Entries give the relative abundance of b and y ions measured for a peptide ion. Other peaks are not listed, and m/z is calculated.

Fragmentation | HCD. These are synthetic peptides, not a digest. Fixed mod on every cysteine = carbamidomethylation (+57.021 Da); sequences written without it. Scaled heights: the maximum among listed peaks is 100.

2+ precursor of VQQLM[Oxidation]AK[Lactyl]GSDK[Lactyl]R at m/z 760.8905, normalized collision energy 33
```
175.119,16.4 <y1>
228.134,63.3 <b2>
356.193,41.4 <b3>
375.235,82.3 <y2>
417.719,2.1 <y6²⁺>
453.238,0.8 <y7²⁺>
469.277,9.5 <b4>
490.262,7.5 <y3>
526.756,2.7 <y8²⁺>
577.294,9.9 <y4>
583.298,2.8 <y9²⁺>
616.312,4.9 <b5>
634.315,100.0 <y5>
647.327,1.1 <y10²⁺>
687.349,3.6 <b6>
711.356,3.6 <y11²⁺>
834.432,50.2 <y6>
887.466,4.1 <b7>
905.469,83.0 <y7>
1031.519,1.5 <b9>
1052.504,52.9 <y8>
1165.588,37.0 <y9>
1293.647,35.0 <y10>
```

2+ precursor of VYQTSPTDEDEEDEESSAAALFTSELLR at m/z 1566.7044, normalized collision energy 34
```
175.119,39.0 <y1>
263.139,16.7 <b2>
288.203,12.2 <y2>
391.198,31.9 <b3>
401.287,17.6 <y3>
492.245,10.7 <b4>
530.330,15.9 <y4>
617.362,36.9 <y5>
718.409,58.0 <y6>
865.478,100.0 <y7>
978.562,65.2 <y8>
1049.599,75.6 <y9>
1120.636,57.7 <y10>
1191.673,20.6 <y11>
1278.705,29.4 <y12>
1365.737,51.5 <y13>
1494.780,31.7 <y14>
1623.822,23.6 <y15>
1738.849,15.6 <y16>
1867.892,9.2 <y17>
```

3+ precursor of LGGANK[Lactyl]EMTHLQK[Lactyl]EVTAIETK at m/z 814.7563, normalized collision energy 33
```
147.113,100.0 <y1>
171.113,42.7 <b2>
228.134,90.8 <b3>
299.171,65.1 <b4>
413.214,44.3 <b5>
613.330,42.0 <b6>
742.373,22.2 <b7>
873.413,25.0 <b8>
```